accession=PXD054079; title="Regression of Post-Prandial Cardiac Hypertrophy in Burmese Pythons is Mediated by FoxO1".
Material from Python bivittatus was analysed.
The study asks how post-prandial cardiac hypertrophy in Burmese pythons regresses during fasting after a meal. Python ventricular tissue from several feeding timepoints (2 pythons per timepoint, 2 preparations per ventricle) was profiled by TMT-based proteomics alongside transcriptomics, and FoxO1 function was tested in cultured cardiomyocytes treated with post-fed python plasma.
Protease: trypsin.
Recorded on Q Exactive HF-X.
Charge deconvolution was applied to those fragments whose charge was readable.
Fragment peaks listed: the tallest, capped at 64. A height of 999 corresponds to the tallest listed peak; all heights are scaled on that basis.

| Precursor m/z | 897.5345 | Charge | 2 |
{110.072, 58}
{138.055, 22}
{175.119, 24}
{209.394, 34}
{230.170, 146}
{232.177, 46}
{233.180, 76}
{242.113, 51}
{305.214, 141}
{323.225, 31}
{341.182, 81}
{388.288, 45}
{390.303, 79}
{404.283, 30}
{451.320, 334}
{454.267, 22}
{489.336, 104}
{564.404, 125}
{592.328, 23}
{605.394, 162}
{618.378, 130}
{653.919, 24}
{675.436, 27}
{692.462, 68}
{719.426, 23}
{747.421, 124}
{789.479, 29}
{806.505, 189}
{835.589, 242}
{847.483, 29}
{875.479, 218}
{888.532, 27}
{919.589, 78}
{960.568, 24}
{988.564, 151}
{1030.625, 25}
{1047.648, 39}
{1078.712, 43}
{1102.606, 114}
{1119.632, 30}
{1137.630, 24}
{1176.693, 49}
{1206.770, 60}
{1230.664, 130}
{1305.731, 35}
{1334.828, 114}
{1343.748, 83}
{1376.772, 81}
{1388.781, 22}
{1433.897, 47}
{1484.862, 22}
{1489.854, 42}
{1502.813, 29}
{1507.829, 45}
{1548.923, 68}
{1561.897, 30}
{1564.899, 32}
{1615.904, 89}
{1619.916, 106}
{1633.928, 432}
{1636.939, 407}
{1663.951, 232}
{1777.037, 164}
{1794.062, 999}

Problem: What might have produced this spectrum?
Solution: (tmtpro)-LAEEQINQLK(tmtpro) (prob. 0.99)

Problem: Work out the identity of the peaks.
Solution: {"whole tag": 305.214, "a_1": 390.303, "y_1": 451.320, "b_2": 489.336, "y_2": 564.404, "b_3": 618.378, "y_3-NH3": 675.436, "y_3": 692.462, "a_4": 719.426, "b_4": 747.421, "y_4-NH3": 789.479, "y_4": 806.505, "a_5": 847.483, "b_5": 875.479, "parent-H2O^2": 888.532, "y_5": 919.589, "a_6": 960.568, "b_6": 988.564, "y_6-NH3": 1030.625, "y_6": 1047.648, "b_7": 1102.606, "y_7": 1176.693, "b_8": 1230.664, "y_8": 1305.731, "b_9": 1343.748, "y_9": 1376.772, "parent": 1794.062}

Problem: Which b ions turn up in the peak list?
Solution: b2, b3, b4, b5, b6, b7, b8 and b9.

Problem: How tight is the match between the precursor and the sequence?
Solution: By calculation the m/z is 897.5345, which means an error of 0.0 ppm.

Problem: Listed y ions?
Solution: y1, y2, y3, y4, y5, y6, y7, y8 and y9.